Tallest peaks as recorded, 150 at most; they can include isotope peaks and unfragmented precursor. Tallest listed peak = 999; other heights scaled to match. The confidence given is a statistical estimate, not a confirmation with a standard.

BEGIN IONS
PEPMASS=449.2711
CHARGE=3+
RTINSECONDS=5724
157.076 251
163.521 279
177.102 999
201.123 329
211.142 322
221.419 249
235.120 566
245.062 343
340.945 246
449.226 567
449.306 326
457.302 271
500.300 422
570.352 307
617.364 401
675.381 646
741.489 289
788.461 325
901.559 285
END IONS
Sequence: IPPHLLWATGLK, probability 0.90
Formula: C66H104N16O14
Monoisotopic mass: 1344.7918 Da
Mass error: -0.2 ppm
Explained intensity: 26%
From protein: C->U-editing enzyme APOBEC-1 (Apobec1, P51908)
Location: 218-229
Organism: Mus musculus
Observed mass: 1344.791 Da
Stretches of unproven order: I1-P2, P3-H4, W7-K12
Identified fragments:
- y6, 675.381
- y7, 788.461
- y8, 901.559
- b2, 211.142
- y4-NH3++, 201.123

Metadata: The sample analysed here came from Mus musculus. Enzymatic digestion was performed using trypsin. Instrument = Orbitrap Exploris 480; fragmentation = HCD.